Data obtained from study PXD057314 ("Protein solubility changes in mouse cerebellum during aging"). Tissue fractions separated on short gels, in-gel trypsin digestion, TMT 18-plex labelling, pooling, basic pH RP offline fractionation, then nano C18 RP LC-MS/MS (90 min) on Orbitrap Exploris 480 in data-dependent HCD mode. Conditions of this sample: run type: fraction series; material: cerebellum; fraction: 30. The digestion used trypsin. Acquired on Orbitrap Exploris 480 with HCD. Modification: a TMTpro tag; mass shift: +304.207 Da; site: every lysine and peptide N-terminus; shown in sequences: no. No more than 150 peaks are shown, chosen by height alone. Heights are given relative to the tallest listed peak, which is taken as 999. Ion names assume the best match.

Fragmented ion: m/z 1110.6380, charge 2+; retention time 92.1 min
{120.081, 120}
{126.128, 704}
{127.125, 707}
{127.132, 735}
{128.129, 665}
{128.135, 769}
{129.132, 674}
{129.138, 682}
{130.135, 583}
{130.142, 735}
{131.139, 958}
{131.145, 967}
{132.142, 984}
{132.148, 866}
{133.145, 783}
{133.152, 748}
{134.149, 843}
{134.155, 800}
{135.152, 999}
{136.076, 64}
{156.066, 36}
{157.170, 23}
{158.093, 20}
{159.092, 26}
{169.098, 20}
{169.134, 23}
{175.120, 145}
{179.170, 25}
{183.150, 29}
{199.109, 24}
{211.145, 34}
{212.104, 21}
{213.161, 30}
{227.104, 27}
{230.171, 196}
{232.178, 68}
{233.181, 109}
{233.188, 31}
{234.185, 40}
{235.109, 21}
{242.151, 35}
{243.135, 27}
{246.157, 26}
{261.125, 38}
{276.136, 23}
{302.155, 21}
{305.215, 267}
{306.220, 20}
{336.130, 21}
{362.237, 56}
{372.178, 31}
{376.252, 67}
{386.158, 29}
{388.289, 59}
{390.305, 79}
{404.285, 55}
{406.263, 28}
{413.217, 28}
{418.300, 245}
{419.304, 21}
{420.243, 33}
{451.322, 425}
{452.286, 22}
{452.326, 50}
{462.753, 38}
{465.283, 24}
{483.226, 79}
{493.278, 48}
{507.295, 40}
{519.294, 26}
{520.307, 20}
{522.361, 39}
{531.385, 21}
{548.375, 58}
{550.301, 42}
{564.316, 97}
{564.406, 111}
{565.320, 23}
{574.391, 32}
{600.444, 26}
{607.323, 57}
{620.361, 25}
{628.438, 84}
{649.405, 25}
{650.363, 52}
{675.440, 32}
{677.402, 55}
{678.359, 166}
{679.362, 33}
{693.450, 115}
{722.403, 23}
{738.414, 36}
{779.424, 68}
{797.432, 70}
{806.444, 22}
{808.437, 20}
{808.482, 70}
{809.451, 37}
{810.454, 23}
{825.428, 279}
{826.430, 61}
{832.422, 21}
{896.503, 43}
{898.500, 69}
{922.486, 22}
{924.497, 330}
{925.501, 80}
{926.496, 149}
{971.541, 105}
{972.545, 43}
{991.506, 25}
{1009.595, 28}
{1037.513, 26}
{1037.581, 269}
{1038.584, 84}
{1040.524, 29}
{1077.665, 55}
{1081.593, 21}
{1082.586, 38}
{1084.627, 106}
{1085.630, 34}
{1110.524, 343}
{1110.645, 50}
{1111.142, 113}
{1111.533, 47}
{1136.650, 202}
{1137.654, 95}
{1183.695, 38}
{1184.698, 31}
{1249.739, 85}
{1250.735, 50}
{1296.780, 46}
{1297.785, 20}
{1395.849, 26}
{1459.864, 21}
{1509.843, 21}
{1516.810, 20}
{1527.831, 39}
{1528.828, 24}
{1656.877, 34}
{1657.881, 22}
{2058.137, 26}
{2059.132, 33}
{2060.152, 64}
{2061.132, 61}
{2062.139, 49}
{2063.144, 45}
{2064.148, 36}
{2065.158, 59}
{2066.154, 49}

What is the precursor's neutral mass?
2219.261 Da. Working: subtract the proton mass 1.00728 from the m/z, then multiply by 2.

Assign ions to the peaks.
451.322,y1 +K
564.406,y2 +I
693.450,y3 +E
808.482,y4 +D
971.541,y5 +Y
1084.627,y6 +L
1183.695,y7 +V
1296.780,y8 +L
1395.849,y9 +V
362.237,b1 +G
493.278,b2 +M
550.301,b3 +G
607.323,b4 +G
678.359,b5 +A
825.428,b6 +F
924.497,b7 +V
1037.581,b8 +L
1136.650,b9 +V
1249.739,b10 +L
1527.831,b12 +YD
1656.877,b13 +E
675.440,y3-H2O
465.283,a2
650.363,a5
797.432,a6
896.503,a7
1110.645,p(2+)
213.161,internal-VL
243.135,internal-EI
276.136,internal-GAF
120.081,immonium F
136.076,immonium Y
305.215,intact tag
126.128,reporter ion
127.125,reporter ion
127.132,reporter ion
128.129,reporter ion
128.135,reporter ion
129.132,reporter ion
129.138,reporter ion
130.135,reporter ion
130.142,reporter ion
131.139,reporter ion
131.145,reporter ion
132.142,reporter ion
132.148,reporter ion
133.145,reporter ion
133.152,reporter ion
134.149,reporter ion
134.155,reporter ion
135.152,reporter ion
306.220,intact tag iso1
452.326,y1 iso1
679.362,b5 iso1
826.430,b6 iso1
925.501,b7 iso1
972.545,y5 iso1
1038.584,b8 iso1
1085.630,y6 iso1
1111.142,p(2+) iso1
1137.654,b9 iso1
1184.698,y7 iso1
1250.735,b10 iso1
1297.785,y8 iso1
1528.828,b12 iso1
1657.881,b13 iso1

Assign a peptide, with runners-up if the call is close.
GMGGAFVLVLYDEIK
Conf.: 0.99

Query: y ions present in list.
y1, y2, y3, y4, y5, y6, y7, y8 and y9.